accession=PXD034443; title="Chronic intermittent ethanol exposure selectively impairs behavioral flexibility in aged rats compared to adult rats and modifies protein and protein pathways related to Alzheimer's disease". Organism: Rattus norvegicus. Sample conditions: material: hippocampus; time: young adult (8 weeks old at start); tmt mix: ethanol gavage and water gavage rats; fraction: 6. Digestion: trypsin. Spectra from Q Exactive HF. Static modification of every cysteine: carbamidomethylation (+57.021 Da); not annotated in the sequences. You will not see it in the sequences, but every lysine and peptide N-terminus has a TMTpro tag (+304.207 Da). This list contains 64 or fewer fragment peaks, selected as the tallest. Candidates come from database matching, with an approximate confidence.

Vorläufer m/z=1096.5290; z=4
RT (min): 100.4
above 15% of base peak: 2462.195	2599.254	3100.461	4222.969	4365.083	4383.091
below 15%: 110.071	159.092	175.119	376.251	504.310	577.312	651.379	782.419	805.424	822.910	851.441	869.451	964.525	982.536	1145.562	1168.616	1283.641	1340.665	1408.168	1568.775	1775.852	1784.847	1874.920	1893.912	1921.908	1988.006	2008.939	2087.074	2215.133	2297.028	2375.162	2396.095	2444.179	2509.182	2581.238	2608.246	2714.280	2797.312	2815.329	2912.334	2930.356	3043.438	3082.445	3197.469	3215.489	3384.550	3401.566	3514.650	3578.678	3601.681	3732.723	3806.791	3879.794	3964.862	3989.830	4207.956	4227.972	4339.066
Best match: AQFMSLWDGLDTDHSCQVIVMGATNRPQDLDSAIMR
Certainty: near certain
Mass error: -0.2 ppm
Share of listed intensity explained: 89%
Organism: Rattus norvegicus
Observed mass: 4382.087 Da
Fragment assignments: 110.071 [imm. H], 159.092 [imm. W], 175.119 [y1], 376.251 [b1], 504.310 [b2], 577.312 [y5], 651.379 [b3], 782.419 [b4], 805.424 [y7], 822.910 [y15++], 851.441 [b5-H2O], 869.451 [b5], 964.525 [b6-H2O], 982.536 [b6], 1145.562 [y10], 1168.616 [b7], 1283.641 [b8], 1340.665 [b9], 1408.168 [y25++], 1568.775 [b11], 1775.852 [y16], 1784.847 [b13], 1874.920 [y17], 1893.912 [a14], 1921.908 [b14], 1988.006 [y18], 2008.939 [b15], 2087.074 [y19], 2215.133 [y20], 2297.028 [b17], 2375.162 [y21], 2396.095 [b18], 2444.179 [y22-H2O], 2462.195 [y22], 2509.182 [b19], 2581.238 [y23-H2O], 2599.254 [y23], 2608.246 [b20], 2714.280 [y24], 2797.312 [y25-H2O], 2815.329 [y25], 2912.334 [y26-H2O], 2930.356 [y26], 3043.438 [y27], 3082.445 [b25], 3100.461 [y28], 3197.469 [y29-H2O], 3215.489 [y29], 3384.550 [y30-NH3], 3401.566 [y30], 3514.650 [y31], 3578.678 [b29], 3601.681 [y32], 3732.723 [y33], 3806.791 [b31], 3879.794 [y34], 3964.862 [b33], 3989.830 [y35-H2O], 4383.091 [parent]